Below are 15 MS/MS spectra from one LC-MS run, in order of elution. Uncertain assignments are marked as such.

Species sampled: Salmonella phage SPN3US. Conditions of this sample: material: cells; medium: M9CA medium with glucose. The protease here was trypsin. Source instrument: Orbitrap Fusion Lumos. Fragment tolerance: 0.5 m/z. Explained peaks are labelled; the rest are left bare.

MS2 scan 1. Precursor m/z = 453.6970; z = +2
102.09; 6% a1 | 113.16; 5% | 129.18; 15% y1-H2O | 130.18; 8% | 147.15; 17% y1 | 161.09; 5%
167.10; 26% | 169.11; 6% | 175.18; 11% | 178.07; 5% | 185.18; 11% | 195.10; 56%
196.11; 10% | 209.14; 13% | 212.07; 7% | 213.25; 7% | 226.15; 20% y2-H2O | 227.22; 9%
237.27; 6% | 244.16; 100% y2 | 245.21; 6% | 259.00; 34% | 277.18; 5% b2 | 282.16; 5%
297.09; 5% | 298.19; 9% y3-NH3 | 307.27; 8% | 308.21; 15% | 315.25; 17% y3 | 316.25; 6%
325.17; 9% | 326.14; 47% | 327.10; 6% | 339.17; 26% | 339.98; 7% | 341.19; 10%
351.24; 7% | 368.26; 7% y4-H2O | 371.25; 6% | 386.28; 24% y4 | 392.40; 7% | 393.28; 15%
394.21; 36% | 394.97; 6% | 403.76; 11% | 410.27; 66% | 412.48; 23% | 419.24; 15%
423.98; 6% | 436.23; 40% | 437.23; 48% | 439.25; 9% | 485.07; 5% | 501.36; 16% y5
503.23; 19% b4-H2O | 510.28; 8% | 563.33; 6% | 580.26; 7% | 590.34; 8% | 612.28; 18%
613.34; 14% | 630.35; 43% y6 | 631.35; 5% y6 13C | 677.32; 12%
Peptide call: EM(+15.99)EDAAPK
Probability correct: 99%
Organism: Salmonella phage | Neutral mass: 905.379 Da

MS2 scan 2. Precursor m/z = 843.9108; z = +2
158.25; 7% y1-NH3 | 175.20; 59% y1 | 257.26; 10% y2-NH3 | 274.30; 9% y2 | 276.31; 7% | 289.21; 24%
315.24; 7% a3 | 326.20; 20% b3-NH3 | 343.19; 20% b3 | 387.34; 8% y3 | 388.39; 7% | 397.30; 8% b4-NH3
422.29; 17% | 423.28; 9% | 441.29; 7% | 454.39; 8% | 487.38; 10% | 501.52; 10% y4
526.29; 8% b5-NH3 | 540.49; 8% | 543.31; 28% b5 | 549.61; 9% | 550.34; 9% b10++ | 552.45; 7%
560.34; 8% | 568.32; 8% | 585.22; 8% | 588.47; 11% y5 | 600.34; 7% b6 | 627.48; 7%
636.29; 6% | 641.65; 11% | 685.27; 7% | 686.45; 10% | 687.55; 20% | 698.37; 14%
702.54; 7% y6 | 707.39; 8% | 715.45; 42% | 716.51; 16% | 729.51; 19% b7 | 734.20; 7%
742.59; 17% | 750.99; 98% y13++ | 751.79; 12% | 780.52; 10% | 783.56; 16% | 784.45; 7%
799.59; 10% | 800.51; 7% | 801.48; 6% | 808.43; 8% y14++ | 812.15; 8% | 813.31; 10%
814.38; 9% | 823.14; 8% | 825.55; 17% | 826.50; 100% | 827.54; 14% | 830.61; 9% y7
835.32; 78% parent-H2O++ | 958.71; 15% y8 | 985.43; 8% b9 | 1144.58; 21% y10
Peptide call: ADRAEGEQQNSNLVR
Probability correct: 99%
Neutral mass: 1685.807 Da

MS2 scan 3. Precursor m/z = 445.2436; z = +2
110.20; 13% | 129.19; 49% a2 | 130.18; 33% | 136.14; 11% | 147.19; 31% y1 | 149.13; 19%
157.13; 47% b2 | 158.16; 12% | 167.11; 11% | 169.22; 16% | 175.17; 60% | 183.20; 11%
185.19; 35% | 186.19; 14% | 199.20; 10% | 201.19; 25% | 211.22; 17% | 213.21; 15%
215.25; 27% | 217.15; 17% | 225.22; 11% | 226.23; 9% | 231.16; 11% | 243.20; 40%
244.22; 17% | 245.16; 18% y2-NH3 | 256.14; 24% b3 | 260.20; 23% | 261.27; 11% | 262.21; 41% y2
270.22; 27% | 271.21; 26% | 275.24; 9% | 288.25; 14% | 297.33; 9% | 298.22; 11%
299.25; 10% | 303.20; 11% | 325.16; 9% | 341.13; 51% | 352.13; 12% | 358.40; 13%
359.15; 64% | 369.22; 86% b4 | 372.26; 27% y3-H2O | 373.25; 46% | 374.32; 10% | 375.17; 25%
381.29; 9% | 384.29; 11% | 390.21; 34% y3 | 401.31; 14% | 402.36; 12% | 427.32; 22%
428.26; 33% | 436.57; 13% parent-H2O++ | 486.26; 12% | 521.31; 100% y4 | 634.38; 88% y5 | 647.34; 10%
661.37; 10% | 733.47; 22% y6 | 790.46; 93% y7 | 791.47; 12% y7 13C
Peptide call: VGVIMQDK
Probability correct: 99%
Neutral mass: 888.473 Da

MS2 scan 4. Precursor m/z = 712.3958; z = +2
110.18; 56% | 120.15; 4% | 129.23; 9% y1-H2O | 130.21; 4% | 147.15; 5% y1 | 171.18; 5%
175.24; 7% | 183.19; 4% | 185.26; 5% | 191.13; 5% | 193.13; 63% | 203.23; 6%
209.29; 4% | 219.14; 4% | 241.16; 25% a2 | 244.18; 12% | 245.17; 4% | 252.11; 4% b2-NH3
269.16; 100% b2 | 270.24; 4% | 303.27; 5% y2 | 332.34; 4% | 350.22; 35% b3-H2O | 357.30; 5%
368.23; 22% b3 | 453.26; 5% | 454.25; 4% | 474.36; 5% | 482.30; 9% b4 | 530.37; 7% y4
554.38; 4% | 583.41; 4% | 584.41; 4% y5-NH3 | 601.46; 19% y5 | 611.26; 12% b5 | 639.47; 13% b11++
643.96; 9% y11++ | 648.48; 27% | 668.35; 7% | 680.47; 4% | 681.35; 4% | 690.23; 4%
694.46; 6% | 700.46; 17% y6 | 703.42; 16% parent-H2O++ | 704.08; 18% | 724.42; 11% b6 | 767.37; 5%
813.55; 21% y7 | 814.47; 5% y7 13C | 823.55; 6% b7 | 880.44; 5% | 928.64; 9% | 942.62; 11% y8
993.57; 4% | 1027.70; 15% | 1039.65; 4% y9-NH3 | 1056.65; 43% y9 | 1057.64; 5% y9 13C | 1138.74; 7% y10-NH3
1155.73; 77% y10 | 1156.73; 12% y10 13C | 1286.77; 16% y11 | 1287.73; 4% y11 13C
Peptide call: HMVNELVANLRK
Probability correct: 99%
Neutral mass: 1422.777 Da

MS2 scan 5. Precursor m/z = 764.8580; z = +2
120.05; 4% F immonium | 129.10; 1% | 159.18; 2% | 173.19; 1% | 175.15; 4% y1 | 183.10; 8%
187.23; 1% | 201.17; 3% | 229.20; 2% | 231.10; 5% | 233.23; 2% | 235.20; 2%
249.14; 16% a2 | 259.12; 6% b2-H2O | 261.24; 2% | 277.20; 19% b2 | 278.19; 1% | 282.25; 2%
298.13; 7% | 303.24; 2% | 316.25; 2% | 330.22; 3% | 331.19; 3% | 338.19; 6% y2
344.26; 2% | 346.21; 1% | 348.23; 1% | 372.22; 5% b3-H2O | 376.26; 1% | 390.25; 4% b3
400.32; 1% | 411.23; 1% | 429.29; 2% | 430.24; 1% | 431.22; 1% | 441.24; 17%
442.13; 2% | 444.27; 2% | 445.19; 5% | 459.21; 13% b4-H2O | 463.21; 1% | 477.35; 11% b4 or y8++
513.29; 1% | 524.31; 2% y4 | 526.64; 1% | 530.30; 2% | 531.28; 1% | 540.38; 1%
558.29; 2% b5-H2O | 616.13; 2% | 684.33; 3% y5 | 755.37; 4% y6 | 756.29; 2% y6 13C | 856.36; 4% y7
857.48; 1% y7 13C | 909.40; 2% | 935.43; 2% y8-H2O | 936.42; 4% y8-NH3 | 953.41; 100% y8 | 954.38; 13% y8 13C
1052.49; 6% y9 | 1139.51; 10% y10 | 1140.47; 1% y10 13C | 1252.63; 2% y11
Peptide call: EFLSVPTAC(+57.02)GEYR
Probability correct: 99%
Organism: Salmonella phage | Neutral mass: 1527.701 Da

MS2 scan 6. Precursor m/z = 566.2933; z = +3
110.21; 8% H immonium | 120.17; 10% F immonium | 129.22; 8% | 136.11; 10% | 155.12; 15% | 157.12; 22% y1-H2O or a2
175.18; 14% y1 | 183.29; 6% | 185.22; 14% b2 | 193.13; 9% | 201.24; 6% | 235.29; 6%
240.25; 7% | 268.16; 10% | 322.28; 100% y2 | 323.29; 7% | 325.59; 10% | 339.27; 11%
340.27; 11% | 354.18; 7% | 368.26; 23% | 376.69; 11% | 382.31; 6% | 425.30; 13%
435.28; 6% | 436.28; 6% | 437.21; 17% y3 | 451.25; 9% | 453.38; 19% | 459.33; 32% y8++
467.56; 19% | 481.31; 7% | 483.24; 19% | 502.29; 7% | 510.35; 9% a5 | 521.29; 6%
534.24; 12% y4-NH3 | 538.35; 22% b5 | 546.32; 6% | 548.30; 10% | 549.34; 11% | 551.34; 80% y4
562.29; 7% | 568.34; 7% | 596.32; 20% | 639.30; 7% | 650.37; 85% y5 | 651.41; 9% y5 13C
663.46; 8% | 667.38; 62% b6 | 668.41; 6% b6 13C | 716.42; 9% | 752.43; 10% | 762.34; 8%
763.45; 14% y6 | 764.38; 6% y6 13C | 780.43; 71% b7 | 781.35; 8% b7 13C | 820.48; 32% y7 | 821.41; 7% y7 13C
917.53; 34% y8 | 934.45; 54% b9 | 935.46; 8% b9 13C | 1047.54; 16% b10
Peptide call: ALDTHEIPGIVNDFR
Probability correct: 99%
Neutral mass: 1695.858 Da

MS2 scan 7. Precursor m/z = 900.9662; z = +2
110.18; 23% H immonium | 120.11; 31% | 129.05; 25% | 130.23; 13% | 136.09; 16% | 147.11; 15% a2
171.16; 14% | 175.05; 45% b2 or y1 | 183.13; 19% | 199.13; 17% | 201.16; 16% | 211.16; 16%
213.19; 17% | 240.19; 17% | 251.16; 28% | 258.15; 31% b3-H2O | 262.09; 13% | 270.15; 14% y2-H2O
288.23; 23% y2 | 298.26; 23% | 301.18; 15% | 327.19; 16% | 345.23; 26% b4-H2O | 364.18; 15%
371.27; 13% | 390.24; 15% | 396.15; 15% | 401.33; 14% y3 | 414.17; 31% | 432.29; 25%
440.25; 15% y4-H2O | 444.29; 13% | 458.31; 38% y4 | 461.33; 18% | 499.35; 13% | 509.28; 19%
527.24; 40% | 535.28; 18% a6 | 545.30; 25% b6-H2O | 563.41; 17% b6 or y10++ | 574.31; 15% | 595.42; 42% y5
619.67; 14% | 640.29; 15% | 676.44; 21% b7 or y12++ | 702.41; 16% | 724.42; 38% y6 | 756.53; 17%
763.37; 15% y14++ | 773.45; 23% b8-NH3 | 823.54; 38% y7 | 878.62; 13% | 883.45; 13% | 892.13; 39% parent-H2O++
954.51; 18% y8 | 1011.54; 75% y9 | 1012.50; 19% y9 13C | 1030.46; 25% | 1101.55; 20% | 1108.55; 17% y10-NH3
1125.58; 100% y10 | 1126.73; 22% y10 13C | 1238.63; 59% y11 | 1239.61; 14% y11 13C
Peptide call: SSTSSLLNGMVEHGLLR
Probability correct: 99%
Neutral mass: 1799.918 Da

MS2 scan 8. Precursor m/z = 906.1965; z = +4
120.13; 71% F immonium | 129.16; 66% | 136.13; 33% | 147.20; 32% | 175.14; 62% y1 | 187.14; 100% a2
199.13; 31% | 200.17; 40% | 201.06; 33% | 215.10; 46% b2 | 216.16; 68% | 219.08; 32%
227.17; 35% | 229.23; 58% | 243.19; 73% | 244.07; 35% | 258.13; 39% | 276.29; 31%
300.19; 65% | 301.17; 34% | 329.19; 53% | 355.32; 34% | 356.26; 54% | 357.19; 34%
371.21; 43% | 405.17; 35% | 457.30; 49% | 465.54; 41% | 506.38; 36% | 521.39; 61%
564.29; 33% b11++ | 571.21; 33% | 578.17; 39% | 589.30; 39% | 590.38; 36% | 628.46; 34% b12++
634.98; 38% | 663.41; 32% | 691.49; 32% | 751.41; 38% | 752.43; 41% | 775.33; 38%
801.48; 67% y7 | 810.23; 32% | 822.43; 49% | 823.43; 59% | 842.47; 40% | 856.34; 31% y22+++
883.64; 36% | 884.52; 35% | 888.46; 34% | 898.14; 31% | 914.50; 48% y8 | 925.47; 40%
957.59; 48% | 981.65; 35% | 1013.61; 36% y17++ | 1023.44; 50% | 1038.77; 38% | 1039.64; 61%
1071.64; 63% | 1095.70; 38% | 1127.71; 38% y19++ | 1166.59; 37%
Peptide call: DVPGHTSFTNAQLLDIM(+15.99)M(+15.99)AQDFQDLTGQVIKR
Probability correct: 90%
Neutral mass: 3620.757 Da

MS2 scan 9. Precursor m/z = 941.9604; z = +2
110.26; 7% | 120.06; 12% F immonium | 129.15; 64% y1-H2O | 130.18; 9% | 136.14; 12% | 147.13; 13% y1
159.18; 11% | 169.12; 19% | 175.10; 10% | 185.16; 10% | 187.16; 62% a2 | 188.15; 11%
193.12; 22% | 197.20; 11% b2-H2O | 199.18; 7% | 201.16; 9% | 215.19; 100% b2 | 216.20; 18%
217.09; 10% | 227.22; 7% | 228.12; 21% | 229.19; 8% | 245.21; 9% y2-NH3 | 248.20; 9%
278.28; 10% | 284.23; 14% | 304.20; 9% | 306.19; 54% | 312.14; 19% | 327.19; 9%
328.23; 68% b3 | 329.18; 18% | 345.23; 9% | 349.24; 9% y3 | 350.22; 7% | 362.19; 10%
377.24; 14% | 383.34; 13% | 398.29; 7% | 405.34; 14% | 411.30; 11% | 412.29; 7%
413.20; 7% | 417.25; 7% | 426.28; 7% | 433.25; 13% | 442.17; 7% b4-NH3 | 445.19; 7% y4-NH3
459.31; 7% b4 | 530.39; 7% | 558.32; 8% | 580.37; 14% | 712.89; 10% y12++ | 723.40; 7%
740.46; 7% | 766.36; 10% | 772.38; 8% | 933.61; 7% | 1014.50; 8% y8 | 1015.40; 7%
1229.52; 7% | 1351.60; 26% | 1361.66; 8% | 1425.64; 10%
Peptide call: TIIMPVDVFEM(+15.99)ELSDK
Probability correct: 90%
Neutral mass: 1881.906 Da

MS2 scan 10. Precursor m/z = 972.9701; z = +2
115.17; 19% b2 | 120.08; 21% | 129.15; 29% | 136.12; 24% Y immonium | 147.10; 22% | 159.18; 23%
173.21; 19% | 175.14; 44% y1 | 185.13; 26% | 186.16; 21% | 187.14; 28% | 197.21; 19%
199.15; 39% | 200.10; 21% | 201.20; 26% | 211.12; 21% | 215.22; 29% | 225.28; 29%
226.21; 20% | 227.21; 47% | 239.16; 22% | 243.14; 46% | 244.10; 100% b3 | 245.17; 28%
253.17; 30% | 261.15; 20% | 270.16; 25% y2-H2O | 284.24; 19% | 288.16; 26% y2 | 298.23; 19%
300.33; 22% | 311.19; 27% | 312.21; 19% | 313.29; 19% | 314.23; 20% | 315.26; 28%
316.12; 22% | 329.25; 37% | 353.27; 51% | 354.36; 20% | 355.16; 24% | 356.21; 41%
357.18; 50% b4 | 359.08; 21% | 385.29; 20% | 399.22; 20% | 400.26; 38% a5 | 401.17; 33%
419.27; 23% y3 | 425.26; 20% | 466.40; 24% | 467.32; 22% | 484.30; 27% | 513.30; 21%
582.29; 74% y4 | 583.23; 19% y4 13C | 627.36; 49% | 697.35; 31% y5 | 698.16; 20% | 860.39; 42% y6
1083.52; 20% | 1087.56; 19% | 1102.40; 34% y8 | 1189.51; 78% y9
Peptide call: GGEIATNLSELYDYMIR
Probability correct: 99%
Neutral mass: 1943.926 Da

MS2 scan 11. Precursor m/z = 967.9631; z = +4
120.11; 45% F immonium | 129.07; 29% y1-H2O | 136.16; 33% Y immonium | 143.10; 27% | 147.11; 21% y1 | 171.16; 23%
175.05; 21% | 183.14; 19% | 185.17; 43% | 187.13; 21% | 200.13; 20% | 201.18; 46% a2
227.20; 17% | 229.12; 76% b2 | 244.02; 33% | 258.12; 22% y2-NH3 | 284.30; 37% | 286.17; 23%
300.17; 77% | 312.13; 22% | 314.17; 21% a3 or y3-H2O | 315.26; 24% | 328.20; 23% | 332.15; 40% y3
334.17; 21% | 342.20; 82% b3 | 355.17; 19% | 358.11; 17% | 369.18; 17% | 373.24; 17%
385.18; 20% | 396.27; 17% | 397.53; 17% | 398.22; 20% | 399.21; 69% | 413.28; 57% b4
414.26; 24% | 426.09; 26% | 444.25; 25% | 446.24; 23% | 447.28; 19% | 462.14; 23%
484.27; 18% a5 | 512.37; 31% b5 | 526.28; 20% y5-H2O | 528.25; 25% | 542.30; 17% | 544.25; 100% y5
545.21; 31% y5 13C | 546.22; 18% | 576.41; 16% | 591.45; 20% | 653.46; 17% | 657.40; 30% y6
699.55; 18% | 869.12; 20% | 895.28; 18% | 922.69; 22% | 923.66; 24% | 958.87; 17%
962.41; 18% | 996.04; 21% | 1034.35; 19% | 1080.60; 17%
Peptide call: IDIAVEGADAFFPEIDRDVFQVDYTM(+15.99)THLPDGQK
Probability correct: 90%
Organism: Salmonella phage | Neutral mass: 3867.823 Da

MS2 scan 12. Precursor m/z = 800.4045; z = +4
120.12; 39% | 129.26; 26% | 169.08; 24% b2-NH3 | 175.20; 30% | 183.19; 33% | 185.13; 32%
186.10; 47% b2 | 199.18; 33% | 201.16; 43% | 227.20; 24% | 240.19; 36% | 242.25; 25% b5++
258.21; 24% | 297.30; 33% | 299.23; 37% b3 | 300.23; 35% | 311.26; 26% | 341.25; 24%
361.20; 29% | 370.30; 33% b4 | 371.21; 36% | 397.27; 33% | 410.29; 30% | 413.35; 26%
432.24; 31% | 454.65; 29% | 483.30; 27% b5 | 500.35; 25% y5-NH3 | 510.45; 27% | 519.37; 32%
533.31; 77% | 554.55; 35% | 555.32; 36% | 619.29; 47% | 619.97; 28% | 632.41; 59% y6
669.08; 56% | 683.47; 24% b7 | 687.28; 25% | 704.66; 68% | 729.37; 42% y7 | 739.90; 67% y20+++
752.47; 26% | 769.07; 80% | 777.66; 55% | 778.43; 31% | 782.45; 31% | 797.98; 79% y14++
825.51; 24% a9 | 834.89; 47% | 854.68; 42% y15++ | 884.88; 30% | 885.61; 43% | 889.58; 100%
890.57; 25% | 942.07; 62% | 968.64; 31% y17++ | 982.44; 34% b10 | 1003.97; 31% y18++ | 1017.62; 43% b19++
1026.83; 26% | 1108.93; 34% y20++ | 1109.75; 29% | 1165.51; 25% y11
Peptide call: GQIAIEAGLEPLADLLWNEPSHDPDVEAAK
Probability correct: 99%
Neutral mass: 3197.589 Da

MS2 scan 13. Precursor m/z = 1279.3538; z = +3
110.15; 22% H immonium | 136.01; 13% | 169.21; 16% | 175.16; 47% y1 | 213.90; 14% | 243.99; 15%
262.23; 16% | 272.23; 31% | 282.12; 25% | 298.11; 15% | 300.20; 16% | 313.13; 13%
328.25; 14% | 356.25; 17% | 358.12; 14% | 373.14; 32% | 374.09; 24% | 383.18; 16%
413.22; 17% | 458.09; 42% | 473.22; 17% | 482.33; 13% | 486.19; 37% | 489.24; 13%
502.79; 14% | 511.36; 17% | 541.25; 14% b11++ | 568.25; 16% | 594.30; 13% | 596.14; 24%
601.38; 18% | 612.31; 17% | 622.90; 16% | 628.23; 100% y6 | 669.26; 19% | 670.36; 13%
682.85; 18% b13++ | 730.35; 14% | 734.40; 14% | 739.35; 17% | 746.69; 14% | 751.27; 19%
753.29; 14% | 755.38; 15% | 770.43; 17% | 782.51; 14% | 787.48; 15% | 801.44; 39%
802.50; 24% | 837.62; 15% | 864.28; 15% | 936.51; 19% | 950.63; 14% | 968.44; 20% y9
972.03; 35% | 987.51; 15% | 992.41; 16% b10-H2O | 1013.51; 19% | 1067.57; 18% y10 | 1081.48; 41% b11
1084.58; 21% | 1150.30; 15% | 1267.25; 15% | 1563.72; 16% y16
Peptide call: SVAGQHETTVAWPVWQTPLALPAGLGTVQLVPGGELR
Probability correct: 90%
Neutral mass: 3835.040 Da

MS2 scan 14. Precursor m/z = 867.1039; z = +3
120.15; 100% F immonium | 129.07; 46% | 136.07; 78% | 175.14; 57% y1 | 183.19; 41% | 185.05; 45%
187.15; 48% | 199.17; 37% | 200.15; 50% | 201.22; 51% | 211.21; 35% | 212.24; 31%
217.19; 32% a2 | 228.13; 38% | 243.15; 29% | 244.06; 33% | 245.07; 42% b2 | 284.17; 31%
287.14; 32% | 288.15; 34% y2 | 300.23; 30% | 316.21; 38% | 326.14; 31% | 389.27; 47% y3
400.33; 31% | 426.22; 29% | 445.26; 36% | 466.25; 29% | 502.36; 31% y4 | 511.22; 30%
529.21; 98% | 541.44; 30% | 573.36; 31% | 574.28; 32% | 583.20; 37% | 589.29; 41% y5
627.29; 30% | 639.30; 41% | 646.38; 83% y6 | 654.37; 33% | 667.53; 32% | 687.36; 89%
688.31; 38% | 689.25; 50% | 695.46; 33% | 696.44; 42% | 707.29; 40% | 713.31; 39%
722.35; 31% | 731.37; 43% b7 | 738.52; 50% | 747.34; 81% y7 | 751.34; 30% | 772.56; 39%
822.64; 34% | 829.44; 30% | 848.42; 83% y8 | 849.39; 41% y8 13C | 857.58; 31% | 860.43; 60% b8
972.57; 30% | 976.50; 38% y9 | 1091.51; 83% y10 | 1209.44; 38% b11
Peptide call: FPQSGTLEFSDVTVDQTTGSITLR
Probability correct: 99%
Neutral mass: 2598.290 Da

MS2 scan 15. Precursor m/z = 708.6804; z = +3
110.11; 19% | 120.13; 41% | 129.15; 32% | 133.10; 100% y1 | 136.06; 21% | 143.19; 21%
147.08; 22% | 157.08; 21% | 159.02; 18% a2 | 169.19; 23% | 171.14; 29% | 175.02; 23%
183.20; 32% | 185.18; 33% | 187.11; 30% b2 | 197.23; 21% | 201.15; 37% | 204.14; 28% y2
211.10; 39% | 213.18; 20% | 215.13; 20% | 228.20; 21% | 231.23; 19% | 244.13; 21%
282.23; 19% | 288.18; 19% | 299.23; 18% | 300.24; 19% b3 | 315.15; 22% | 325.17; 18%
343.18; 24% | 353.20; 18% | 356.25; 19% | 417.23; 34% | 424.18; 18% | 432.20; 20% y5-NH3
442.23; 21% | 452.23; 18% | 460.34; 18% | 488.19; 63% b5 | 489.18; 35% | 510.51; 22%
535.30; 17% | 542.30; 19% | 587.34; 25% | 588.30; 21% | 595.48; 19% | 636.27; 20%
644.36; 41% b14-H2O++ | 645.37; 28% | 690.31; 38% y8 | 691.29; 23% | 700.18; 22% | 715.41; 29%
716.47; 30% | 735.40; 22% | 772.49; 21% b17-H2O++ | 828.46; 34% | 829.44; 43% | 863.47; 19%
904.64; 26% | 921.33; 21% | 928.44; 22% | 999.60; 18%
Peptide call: VSISTTM(+15.99)GAGVAVDQAGLSASAN at M+1
Probability correct: 80%
Could also be: other [20%]
Neutral mass: 2123.019 Da (M+1 peak)